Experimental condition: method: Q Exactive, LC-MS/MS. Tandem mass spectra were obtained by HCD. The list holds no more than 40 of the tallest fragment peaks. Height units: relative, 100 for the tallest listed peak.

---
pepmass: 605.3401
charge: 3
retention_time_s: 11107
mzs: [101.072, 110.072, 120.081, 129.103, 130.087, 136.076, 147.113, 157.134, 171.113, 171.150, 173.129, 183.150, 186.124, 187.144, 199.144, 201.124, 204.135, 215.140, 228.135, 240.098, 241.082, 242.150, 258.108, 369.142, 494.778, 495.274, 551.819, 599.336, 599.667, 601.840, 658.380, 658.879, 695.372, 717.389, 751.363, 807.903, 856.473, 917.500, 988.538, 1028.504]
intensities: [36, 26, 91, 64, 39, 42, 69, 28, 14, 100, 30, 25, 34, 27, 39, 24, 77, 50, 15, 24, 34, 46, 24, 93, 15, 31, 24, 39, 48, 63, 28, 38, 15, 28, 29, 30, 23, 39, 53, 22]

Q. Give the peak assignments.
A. 147.113 = y1 +K, 204.135 = y2 +G, 717.389 = y6, 917.500 = y8 +SI, 988.538 = y9 +A, 494.778 = y9 2+, 601.840 = y11 2+ +TL, 658.380 = y12 2+ +L, 258.108 = b2 +QE, 129.103 = y1-H2O, 130.087 = y1-NH3, 186.124 = y2-H2O, 240.098 = b2-H2O, 241.082 = b2-NH3, 369.142 = b3-NH3, 695.372 = b6-H2O, 101.072 = a1, 599.336 = precursor-H2O 3+, 599.667 = precursor-NH3 3+, 173.129 = int(SI-CO), 187.144 = int(LT-CO), 201.124 = int(SI), 215.140 = int(LT), 242.150 = int(QL), 658.879 = y12 2+ 13C

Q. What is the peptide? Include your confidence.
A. QEQLLTLASILREDGK
Match confidence: 0.99

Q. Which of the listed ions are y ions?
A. y1, y2, y6, y8, y9, y11 and y12.

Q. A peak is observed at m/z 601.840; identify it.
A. You are looking at y11 2+ at m/z 601.840, which corresponds to the last 11 residues (TLASILREDGK), charge 2+.

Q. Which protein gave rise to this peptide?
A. Heme-binding protein 2 (HEBP2, Q9Y5Z4), residues 152 to 167.

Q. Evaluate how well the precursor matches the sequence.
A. +2.2 ppm, based on a calculated m/z of 605.3388.